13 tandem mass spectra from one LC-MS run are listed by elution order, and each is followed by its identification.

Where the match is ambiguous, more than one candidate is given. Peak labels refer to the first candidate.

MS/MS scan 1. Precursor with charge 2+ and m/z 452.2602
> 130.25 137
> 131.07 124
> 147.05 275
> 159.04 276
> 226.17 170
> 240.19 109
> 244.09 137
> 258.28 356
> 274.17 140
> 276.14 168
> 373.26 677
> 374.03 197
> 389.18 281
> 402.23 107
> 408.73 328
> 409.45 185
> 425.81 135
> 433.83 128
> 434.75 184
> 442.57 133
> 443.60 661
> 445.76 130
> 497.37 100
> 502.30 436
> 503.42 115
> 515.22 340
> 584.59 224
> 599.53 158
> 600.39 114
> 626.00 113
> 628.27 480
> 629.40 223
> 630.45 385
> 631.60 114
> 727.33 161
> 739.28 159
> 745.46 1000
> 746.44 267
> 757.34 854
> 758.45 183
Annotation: 147.05 y1, 159.04 b2, 258.28 b5²⁺, 274.17 b3, 276.14 y2, 373.26 y6²⁺, 389.18 y3, 402.23 b4, 408.73 y7²⁺, 443.60 precursor-H2O²⁺, 502.30 y4, 503.42 y4+i, 515.22 b5, 628.27 b6, 629.40 b6+i, 630.45 y5, 631.60 y5+i, 739.28 b7-H2O, 745.46 y6, 746.44 y6+i, 757.34 b7, 758.45 b7+i
Best match: SADKIIEK 0.99
Formula: C39H70N10O14 | Taxon: Eubacterium maltosivorans | Order taken from the database: none

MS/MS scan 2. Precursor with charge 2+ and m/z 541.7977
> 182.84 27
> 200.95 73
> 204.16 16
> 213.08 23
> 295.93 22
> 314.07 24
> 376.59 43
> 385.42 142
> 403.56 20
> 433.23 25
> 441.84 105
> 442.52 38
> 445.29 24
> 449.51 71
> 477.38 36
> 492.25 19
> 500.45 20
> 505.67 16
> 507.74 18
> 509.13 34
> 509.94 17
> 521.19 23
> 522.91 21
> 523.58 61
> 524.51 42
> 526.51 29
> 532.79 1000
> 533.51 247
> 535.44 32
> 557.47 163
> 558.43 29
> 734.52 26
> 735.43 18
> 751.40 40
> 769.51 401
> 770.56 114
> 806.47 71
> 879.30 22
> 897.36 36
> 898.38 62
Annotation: 204.16 y2, 385.42 y4-H2O or y8²⁺, 441.84 y9²⁺, 477.38 y10²⁺, 500.45 y5, 526.51 b5, 532.79 precursor-H2O²⁺, 557.47 y6, 558.43 y6+i, 769.51 y8, 770.56 y8+i
Best match: EALPDGPAKGK 0.99
Formula: C47H79N13O16 | Taxon: Eubacterium maltosivorans | Order taken from the database: P4-D5, P7-K9, G10-K11

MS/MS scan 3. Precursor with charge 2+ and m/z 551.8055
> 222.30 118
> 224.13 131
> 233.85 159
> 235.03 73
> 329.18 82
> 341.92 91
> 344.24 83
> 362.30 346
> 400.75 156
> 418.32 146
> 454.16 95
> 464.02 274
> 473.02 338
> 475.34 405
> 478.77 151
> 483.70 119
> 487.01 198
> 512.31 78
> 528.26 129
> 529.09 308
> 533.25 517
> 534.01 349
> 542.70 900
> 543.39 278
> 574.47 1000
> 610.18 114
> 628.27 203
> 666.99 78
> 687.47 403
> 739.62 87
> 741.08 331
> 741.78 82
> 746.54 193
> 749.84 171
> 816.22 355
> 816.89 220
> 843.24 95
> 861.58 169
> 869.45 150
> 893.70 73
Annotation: 344.24 y6²⁺ or y3-H2O, 362.30 y3, 473.02 y8²⁺, 475.34 y4, 512.31 b5-NH3, 529.09 b5, 542.70 precursor-H2O²⁺, 574.47 y5, 610.18 b6-H2O, 628.27 b6, 687.47 y6, 816.22 y7, 869.45 b8
Best match: TGQEIVIQSK 0.99
Formula: C47H83N13O17 | Taxon: Eubacterium maltosivorans | Order taken from the database: T1-G2, S9-K10

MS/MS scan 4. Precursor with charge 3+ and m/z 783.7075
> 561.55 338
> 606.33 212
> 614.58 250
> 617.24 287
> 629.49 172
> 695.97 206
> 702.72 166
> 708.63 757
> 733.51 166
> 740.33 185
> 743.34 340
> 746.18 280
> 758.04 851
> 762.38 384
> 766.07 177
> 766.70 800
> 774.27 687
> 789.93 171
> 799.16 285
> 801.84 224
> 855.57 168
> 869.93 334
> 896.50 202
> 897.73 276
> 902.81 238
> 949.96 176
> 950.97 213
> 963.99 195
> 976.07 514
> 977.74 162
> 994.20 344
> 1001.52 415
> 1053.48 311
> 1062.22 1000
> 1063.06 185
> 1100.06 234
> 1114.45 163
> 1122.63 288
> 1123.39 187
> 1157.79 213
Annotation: 614.58 b11²⁺, 708.63 y18³⁺, 746.18 y19³⁺, 855.57 b15²⁺, 976.07 y16²⁺, 994.20 b17²⁺, 1062.22 y18²⁺, 1122.63 y9
Best match: IIGDHTDLYAQGYFDYDSKK 0.90
Formula: C107H153N25O35 | Taxon: Eubacterium maltosivorans | Order taken from the database: G3-D4, H5-Q11, G12-D15, Y16-D17, S18-K20

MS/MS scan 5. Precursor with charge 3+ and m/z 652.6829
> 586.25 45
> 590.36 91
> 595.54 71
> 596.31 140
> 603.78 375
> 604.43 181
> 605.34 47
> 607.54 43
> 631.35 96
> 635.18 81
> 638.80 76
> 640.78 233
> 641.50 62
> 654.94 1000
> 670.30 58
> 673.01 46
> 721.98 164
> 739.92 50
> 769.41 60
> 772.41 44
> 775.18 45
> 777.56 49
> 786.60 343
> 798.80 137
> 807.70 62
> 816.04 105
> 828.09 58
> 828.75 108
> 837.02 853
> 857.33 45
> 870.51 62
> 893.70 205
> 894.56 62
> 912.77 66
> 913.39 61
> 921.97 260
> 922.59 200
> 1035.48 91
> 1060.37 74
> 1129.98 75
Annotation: 596.31 y15³⁺, 721.98 y12²⁺, 786.60 y13²⁺, 837.02 y14²⁺, 893.70 y15²⁺, 921.97 y16²⁺
Best match: LGLTEDDLELYGKYKAK 0.90
Formula: C89H142N20O29 | Taxon: Eubacterium maltosivorans | Order taken from the database: D6-K17

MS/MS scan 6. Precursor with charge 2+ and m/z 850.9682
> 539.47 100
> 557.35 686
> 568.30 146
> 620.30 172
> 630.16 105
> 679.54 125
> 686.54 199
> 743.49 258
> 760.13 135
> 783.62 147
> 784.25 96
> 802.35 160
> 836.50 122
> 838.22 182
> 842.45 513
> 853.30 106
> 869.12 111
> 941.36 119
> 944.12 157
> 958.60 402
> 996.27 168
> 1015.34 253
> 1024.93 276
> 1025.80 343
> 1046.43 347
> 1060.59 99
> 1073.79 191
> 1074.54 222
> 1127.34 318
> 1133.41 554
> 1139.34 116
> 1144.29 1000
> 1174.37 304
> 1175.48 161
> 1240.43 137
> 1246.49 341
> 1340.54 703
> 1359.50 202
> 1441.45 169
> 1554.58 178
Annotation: 557.35 y5, 568.30 b6, 743.49 y7, 941.36 b10-NH3, 958.60 b10, 1015.34 b11, 1046.43 y10, 1127.34 b12-NH3, 1133.41 y11, 1144.29 b12, 1246.49 y12, 1340.54 b14, 1359.50 y13, 1441.45 b15, 1554.58 b16
Best match: NAGVLLSGM[Oxidation]VGEPVTIK 0.99
Formula: C74H129N19O24S | Taxon: Eubacterium maltosivorans | Order taken from the database: N1-V4, G8-V10, P13-V14

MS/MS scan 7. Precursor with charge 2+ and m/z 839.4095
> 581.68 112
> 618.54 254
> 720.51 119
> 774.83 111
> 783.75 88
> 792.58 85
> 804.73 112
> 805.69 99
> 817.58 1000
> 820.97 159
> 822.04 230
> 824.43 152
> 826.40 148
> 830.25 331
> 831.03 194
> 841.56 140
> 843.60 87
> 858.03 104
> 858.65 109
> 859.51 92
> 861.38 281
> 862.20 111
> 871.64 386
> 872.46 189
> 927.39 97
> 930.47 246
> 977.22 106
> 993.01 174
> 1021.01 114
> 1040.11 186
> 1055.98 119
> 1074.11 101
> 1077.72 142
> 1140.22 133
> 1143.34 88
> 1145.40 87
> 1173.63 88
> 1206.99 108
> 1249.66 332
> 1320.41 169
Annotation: 720.51 y6, 817.58 y7, 830.25 precursor-H2O²⁺, 861.38 b9, 862.20 b9+i, 930.47 y8, 1077.72 y9, 1249.66 y11
Best match: SGNVAGDFLPSESELR 0.90
Formula: C71H112N20O27 | Taxon: Eubacterium maltosivorans | Order taken from the database: S1-A5, G6-D7, S11-R16

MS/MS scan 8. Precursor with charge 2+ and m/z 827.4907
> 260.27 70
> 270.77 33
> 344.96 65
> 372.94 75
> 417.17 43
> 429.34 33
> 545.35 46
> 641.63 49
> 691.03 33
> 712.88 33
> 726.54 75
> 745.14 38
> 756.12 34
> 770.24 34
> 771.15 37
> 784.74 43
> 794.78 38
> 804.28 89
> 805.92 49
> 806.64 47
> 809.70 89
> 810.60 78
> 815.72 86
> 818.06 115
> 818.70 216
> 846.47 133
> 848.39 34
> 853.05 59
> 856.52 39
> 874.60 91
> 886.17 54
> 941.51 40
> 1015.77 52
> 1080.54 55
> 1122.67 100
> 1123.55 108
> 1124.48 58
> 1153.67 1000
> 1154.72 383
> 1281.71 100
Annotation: 260.27 b3, 429.34 y4-NH3, 545.35 y5, 726.54 y14²⁺, 818.70 precursor-H2O²⁺, 941.51 y9, 1153.67 y11, 1154.72 y11+i, 1281.71 y12
Best match: MAGLKPDAVIIVATVR 0.99
Formula: C74H132N20O20S | Taxon: Eubacterium maltosivorans | Order taken from the database: M1-A2, P6-D7, A8-I11, V12-R16

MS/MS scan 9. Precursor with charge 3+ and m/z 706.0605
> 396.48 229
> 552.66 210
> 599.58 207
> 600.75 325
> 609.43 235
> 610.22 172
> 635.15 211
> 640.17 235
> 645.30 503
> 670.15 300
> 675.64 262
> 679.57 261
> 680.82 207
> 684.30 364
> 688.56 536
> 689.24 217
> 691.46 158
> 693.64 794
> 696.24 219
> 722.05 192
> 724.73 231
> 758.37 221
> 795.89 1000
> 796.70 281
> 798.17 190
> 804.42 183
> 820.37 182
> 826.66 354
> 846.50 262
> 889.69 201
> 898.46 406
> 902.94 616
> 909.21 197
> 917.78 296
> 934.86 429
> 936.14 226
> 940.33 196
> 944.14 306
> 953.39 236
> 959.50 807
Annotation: 640.17 y18³⁺, 675.64 y12²⁺, 795.89 y15²⁺, 798.17 b16-H2O²⁺, 846.50 y16²⁺, 898.46 b9, 902.94 y17²⁺, 959.50 y18²⁺
Best match: VVILTPSGMVPIPGNHSLER 0.90
Formula: C94H158N26O27S | Taxon: Eubacterium maltosivorans | Order taken from the database: P6-G8, V10-R20

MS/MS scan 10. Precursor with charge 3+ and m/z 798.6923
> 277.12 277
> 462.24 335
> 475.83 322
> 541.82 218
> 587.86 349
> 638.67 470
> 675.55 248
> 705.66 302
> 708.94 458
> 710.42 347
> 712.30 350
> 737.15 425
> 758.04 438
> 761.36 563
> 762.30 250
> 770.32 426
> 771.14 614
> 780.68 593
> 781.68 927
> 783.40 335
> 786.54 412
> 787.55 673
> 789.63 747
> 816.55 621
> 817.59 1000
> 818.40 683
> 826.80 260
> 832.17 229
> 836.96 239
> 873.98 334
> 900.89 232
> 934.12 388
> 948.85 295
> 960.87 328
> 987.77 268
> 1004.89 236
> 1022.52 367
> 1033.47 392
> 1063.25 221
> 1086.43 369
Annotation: 462.24 y4, 705.66 y12²⁺, 761.36 y7, 762.30 y7+i, 781.68 b12²⁺, 817.59 b13²⁺, 832.17 y8, 900.89 y15²⁺
Best match: GEFEMEYVRYEEAPAMISDK 0.90
Formula: C105H156N24O36S2 | Taxon: Eubacterium maltosivorans | Order taken from the database: G1-M5, E6-V8, R9-E12, P14-M16, I17-K20

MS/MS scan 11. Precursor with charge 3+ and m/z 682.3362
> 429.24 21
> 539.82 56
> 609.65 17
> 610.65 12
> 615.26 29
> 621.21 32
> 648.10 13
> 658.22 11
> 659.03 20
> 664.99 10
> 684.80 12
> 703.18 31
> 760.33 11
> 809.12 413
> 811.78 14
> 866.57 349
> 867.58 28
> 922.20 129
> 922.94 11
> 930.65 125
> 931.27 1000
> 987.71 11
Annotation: 429.24 b4, 539.82 y14³⁺, 621.21 y16³⁺, 659.03 y17³⁺, 703.18 y12²⁺, 809.12 y14²⁺, 866.57 y15²⁺, 922.20 y16-H2O²⁺, 931.27 y16²⁺
Best match: ALEDPDGEWGDKIVELMK 0.90
Formula: C90H141N21O31S | Taxon: Eubacterium maltosivorans | Order taken from the database: P5-D6, G7-K18

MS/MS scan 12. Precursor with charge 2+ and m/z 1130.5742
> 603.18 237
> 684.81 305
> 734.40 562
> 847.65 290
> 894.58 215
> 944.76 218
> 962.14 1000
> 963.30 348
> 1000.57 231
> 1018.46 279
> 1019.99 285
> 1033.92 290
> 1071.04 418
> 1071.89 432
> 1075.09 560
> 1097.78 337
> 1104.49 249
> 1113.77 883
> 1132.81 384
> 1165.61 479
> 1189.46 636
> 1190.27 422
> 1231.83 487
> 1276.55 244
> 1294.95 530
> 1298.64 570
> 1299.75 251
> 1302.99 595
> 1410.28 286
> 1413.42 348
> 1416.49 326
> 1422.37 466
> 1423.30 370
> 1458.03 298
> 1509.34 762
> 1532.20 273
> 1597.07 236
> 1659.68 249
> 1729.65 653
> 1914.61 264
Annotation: 734.40 y7, 944.76 y17²⁺, 962.14 y9, 963.30 y9+i, 1075.09 y10, 1189.46 y11, 1190.27 y11+i, 1298.64 b12, 1299.75 b12+i, 1413.42 b13, 1416.49 y13, 1659.68 y15
Best match: SVVSEVENNLNLDLSDGQLSK 0.90
Formula: C94H158N26O38 | Taxon: Eubacterium maltosivorans | Order taken from the database: S1-S4, E5-V6, E7-N8, N9-L10, S15-K21

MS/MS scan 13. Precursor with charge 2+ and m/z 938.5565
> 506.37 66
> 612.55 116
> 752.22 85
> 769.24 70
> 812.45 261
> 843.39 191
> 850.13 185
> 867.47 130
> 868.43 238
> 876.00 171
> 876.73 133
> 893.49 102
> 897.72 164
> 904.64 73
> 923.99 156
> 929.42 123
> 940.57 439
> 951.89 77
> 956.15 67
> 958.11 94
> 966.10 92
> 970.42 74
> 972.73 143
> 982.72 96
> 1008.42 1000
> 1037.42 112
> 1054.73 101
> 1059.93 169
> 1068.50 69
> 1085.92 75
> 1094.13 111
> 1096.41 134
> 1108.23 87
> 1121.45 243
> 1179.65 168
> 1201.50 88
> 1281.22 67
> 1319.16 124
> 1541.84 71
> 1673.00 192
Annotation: 612.55 y6, 868.43 b8, 929.42 precursor-H2O²⁺, 1008.42 y9, 1037.42 b9-NH3, 1054.73 b9, 1121.45 y10, 1541.84 b14-H2O, 1673.00 b15
Best match: IIVNDAEIWPLPVVIGK 0.90
Formula: C90H146N20O23 | Taxon: Eubacterium maltosivorans | Order taken from the database: I1-E7, P10-L11, P12-I15, G16-K17

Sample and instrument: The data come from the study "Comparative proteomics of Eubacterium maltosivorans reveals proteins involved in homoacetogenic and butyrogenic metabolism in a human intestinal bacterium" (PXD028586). The biological material was derived from Eubacterium maltosivorans. Sample details: material: cells; time: late exponential phase. Proteolysis: trypsin. Tandem mass spectra were obtained on LTQ Orbitrap by means of CID fragmentation. Low-resolution MS/MS; allow 0.5 m/z on fragment masses.